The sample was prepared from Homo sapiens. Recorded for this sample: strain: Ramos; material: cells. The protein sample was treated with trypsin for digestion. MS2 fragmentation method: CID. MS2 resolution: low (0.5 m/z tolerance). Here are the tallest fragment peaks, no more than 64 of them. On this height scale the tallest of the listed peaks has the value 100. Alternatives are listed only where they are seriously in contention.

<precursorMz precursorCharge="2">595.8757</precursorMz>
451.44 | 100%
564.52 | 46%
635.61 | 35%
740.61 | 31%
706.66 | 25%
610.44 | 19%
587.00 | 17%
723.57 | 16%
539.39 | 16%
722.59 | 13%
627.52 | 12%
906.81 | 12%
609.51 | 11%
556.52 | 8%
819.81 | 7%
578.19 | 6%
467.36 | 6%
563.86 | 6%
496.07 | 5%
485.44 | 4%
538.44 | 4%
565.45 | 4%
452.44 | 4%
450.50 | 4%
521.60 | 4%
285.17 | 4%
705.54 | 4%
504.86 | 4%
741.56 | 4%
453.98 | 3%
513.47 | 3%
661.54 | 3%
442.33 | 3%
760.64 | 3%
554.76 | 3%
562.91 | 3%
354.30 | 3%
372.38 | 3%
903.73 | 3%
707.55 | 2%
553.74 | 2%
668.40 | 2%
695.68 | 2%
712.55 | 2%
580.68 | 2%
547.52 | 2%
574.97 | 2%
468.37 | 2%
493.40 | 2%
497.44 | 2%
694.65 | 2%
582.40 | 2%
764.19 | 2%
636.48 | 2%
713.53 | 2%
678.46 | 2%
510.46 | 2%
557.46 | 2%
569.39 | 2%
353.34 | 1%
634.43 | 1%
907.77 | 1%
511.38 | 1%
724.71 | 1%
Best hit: NGLSLAALK[TMTpro] - near certain, 99%
PTMs: a TMTpro tag on K9 | Elemental formula: C47[13C]7H96N12[15N]2O15 | Error: +1.1 ppm | Backbone bonds with an ion: 6 of 8 | Source protein: Histone H1.5 (H1-5, P16401) | Residues the ladder does not order: N1-L3
Matched peaks: y1 451.44, y2 564.52, y3 635.61, b8 740.61, y4 706.66, b7-NH3 610.44, precursor-H2O^2 587.00, b8-NH3 723.57, b6-NH3 539.39, b8-H2O 722.59, b7 627.52, y6 906.81, b7-H2O 609.51, b6 556.52, y5 819.81, b5-H2O 467.36, b5 485.44, b6-H2O 538.44, y2 13C 565.45, y1 13C 452.44, b8 13C 741.56, y6^2 453.98, b4-H2O 354.30, b4 372.38, y4 13C 707.55, a8 712.55, y2-NH3 547.52, y3 13C 636.48, b6 13C 557.46, y6 13C 907.77, b8-NH3 13C 724.71